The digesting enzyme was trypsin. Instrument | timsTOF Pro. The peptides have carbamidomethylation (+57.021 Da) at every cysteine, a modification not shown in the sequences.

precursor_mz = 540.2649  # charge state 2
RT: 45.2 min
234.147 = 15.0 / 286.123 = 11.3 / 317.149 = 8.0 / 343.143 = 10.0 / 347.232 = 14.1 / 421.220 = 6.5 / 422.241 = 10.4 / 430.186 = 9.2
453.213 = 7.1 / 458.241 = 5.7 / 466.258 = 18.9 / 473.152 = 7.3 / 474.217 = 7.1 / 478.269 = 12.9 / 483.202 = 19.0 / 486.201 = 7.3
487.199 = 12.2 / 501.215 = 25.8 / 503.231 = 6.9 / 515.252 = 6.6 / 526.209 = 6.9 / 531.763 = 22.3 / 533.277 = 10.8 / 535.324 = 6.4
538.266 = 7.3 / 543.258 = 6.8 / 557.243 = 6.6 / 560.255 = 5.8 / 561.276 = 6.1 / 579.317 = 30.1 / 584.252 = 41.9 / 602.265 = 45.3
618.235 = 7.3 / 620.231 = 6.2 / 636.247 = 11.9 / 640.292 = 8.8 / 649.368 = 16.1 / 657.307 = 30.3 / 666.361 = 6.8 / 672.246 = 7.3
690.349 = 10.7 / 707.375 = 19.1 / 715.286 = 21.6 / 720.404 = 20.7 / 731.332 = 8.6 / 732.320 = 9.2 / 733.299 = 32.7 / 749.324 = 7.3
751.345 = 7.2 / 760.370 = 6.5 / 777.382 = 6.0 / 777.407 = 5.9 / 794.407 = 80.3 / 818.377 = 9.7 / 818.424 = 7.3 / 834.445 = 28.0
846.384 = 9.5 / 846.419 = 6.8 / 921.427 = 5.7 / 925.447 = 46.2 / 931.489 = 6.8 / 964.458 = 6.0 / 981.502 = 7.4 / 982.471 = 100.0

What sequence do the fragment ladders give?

The precursor, m/z 540.2649 with charge state 2+, has neutral mass 1078.515 Da.

The y ladder begins at 19.018 (water plus a proton) and is read from the C-terminus:
y ion 478.269: +459.251 = a gap, not read here
y ion 579.317: +101.048 = T
y ion 707.375: +128.058 = Q
y ion 794.407: +87.032 = S
y ion 925.447: +131.040 = M
y ion 982.471: +57.024 = G
Beyond the last y ion, up to the whole peptide (MH+): 97.05 = P

Beginning at a proton (1.007), read the b ions from the N-terminus:
b ion 286.123: +285.116 = a gap, not read here
b ion 501.215: +215.092 = tentatively N + T, or Q + S, order unknown
b ion 602.265: +101.050 = T
Going from the last b ion to the whole peptide (MH+ minus water): 459.25 = a gap, not read here

Partial sequence: PGMSQT<gap 459.251>.

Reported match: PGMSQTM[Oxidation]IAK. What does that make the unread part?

M[Oxidation]IAK weighs 459.252, for the gap of 459.251.
Calculated mass 1078.515 Da; observed 1078.515 Da.

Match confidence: confident, 99%
Ions assigned: 286.123 (b3+) | 478.269 (y4+) | 483.202 (b5-H2O+) | 501.215 (b5+) | 579.317 (y5+) | 584.252 (b6-H2O+) | 602.265 (b6+) | 690.349 (y6-NH3+) | 707.375 (y6+) | 777.382 (y7-NH3+) | 794.407 (y7+) | 925.447 (y8+) | 964.458 (y9-H2O+) | 982.471 (y9+)